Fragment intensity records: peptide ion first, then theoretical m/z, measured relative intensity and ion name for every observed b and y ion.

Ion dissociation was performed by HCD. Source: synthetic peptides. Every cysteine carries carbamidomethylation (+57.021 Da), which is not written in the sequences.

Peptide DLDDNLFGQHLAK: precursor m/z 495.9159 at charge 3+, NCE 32
> 800.441: 100% <y7>
> 653.373: 94% <y6>
> 229.118: 46% <b2>
> 218.150: 30% <y2>
> 468.293: 28% <y4>
> 147.113: 23% <y1>
> 629.315: 22% <y11++>
> 400.724: 21% <y7++>
> 331.234: 17% <y3>
> 913.525: 14% <y8>
> 327.190: 11% <y6++>
> 457.266: 10% <y8++>
> 514.288: 8% <y9++>
> 571.801: 8% <y10++>
> 344.145: 7% <b3>
> 596.352: 7% <y5>
> 573.215: 4% <b5>
> 1027.568: 4% <y9>
> 686.299: 3% <b6>
> 234.650: 1% <y4++>

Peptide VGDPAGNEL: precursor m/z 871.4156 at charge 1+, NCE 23
> 600.299: 100% <y6>
> 740.321: 72% <b8>
> 611.278: 38% <b7>
> 440.214: 28% <b5>
> 715.326: 21% <y7>
> 497.235: 17% <b6>
> 772.347: 5% <y8>
> 369.177: 2% <b4>
> 432.209: 2% <y4>
> 503.246: 2% <y5>
> 272.124: 1% <b3>

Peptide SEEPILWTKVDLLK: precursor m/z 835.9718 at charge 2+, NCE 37
> 217.082: 100% <b2>
> 1002.598: 58% <y8>
> 816.519: 48% <y7>
> 1115.682: 42% <y9>
> 147.113: 35% <y1>
> 346.124: 26% <b3>
> 715.471: 25% <y6>
> 260.197: 23% <y2>
> 488.308: 22% <y4>
> 587.376: 22% <y5>
> 443.177: 20% <b4>
> 1325.819: 17% <y11>
> 373.281: 14% <y3>
> 663.413: 14% <y11++>
> 558.345: 13% <y9++>
> 556.261: 11% <b5>
> 1228.766: 10% <y10>
> 669.345: 7% <b6>
> 501.803: 4% <y8++>
> 1298.663: 4% <b11>
> 614.887: 3% <y10++>
> 855.425: 2% <b7>

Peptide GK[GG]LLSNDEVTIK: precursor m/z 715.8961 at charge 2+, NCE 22
> 905.457: 100% <y8>
> 1018.542: 99% <y9>
> 1131.626: 99% <y10>
> 413.251: 61% <b3>
> 526.335: 55% <b4>
> 300.167: 49% <b2>
> 361.245: 23% <y3>
> 818.425: 21% <y7>
> 687.385: 20% <y11++>
> 1070.548: 18% <b9>
> 147.113: 15% <y1>
> 1284.679: 12% <b11>
> 704.383: 11% <y6>
> 613.367: 10% <b5>
> 260.197: 8% <y2>
> 589.356: 8% <y5>
> 842.437: 7% <b7>
> 971.479: 7% <b8>
> 1171.595: 7% <b10>
> 460.313: 6% <y4>
> 586.301: 5% <b10++>
> 727.410: 3% <b6>

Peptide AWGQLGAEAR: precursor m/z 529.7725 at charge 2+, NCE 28
> 801.421: 100% <y8>
> 503.257: 52% <y5>
> 258.124: 48% <b2>
> 616.341: 34% <y6>
> 494.254: 10% <y9++>
> 744.400: 10% <y7>
> 246.156: 7% <y2>
> 443.204: 7% <b4>
> 556.288: 7% <b5>
> 315.145: 5% <b3>
> 446.236: 5% <y4>
> 375.199: 4% <y3>
> 175.119: 3% <y1>
> 372.704: 1% <y7++>

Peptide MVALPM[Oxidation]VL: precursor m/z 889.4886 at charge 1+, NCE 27
> 475.258: 100% <y4>
> 302.153: 10% <b3>
> 588.343: 7% <y5>
> 758.394: 7% <b7>
> 415.237: 3% <b4>
> 659.326: 3% <b6>
> 378.206: 2% <y3>
> 231.116: 1% <b2>

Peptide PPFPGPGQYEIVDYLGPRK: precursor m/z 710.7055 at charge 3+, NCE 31
> 848.462: 100% <y7>
> 1070.494: 86% <b10>
> 778.388: 78% <b8>
> 457.288: 72% <y4>
> 947.531: 71% <y8>
> 733.436: 48% <y6>
> 570.372: 40% <y5>
> 941.452: 38% <b9>
> 1183.578: 32% <b11>
> 894.968: 31% <y16++>
> 1060.615: 28% <y9>
> 342.181: 22% <b3>
> 474.269: 20% <y8++>
> 367.221: 17% <y6++>
> 496.255: 16% <b5>
> 1397.674: 14% <b13>
> 400.267: 13% <y3>
> 1189.658: 12% <y10>
> 424.735: 11% <y7++>
> 530.811: 10% <y9++>
> 650.330: 10% <b7>
> 968.502: 7% <y17++>
> 1352.721: 6% <y11>
> 817.930: 5% <y14++>
> 846.441: 5% <y15++>
> 147.113: 3% <y1>
> 195.113: 3% <b2>
> 285.690: 3% <y5++>
> 439.234: 3% <b4>
> 595.332: 3% <y10++>
> 676.864: 3% <y11++>
> 1017.028: 3% <y18++>
> 1282.647: 3% <b12>
> 769.404: 2% <y13++>
> 992.502: 2% <b18++>
> 1560.737: 2% <b14>